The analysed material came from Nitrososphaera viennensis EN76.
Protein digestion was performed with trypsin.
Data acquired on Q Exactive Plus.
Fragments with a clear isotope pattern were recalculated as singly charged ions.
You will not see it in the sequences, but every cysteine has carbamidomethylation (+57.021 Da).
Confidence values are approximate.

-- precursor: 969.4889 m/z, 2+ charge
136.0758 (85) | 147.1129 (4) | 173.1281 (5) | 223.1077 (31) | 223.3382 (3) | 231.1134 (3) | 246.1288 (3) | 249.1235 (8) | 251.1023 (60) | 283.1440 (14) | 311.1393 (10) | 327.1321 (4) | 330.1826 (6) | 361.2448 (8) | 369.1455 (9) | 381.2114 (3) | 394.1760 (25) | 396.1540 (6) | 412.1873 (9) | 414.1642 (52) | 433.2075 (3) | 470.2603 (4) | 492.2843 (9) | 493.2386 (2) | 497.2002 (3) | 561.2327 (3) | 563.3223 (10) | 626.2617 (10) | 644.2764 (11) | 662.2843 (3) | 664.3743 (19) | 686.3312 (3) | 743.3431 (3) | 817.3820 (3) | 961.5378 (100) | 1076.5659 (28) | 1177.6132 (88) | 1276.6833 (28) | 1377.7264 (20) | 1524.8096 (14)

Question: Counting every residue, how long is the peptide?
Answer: Length: 17 residues.

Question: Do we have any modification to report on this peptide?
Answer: Negative.

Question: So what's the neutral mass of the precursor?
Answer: A neutral mass of 1936.963 Da follows from (m/z − 1.00728) × 2.

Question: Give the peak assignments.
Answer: 147.1129: y1; 361.2448: y3; 492.2843: y4; 563.3223: y5; 664.3743: y6; 961.5378: y9; 1076.5659: y10; 1177.6132: y11; 1276.6833: y12; 1377.7264: y13; 1524.8096: y14; 251.1023: b2; 414.1642: b3; 561.2327: b4; 662.2843: b5; 396.1540: b3-H2O; 644.2764: b5-H2O; 743.3431: b6-H2O; 223.1077: a2; 231.1134: FT-H2O internal; 249.1235: FT internal; 283.1440: YF-CO internal; 311.1393: YF internal; 327.1321: YY internal; 394.1760: YFT-H2O internal; 412.1873: YFT internal; 470.2603: PTVTA internal; 136.0758: imm. Y

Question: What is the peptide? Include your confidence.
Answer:
1) SYYFTVTDPTVTAMTLK | 90%

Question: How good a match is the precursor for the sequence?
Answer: Taking 969.4819 as the calculated m/z, the error equals +7.2 ppm.

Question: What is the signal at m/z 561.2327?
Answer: The signal at m/z 561.2327 is annotated b4: the first 4 residues (SYYF), charge 1+.